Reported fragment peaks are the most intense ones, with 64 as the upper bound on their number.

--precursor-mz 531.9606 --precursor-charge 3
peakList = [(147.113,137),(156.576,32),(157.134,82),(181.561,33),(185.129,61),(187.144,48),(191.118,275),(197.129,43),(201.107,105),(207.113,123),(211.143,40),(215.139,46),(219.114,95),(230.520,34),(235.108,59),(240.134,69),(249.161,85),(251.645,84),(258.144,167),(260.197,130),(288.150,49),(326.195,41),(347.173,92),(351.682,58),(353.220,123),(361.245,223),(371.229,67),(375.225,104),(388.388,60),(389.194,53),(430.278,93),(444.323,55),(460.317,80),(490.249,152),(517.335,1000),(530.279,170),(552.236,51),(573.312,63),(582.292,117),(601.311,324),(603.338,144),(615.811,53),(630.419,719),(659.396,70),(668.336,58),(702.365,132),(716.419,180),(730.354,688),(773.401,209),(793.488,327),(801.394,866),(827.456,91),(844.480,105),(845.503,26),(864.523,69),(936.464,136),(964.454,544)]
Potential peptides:
  MREIAEAYLGVTIK [99%]
Modified residues: none
Chemical formula: C71H120N18O21S
Matched intensity: 72%
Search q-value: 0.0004
Observed mass: 1592.860 Da
Fragment ions:
* 147.113 = y1
* 260.197 = y2
* 361.245 = y3
* 460.317 = y4
* 517.335 = y5
* 630.419 = y6
* 793.488 = y7
* 864.523 = y8
* 288.150 = b2
* 530.279 = b4
* 601.311 = b5
* 730.354 = b6
* 801.394 = b7
* 964.454 = b8
* 389.194 = a3
* 702.365 = a6
* 773.401 = a7
* 936.464 = a8
* 157.134 = internal IA-CO
* 185.129 = internal IA
* 187.144 = internal TI-CO
* 197.129 = internal TI-H2O
* 207.113 = internal AY-CO
* 215.139 = internal TI
* 235.108 = internal AY
* 240.134 = internal GVT-H2O
* 258.144 = internal GVT
* 371.229 = internal LGVT

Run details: Organism(s): Arabidopsis thaliana. Digestion of the proteins employed trypsin.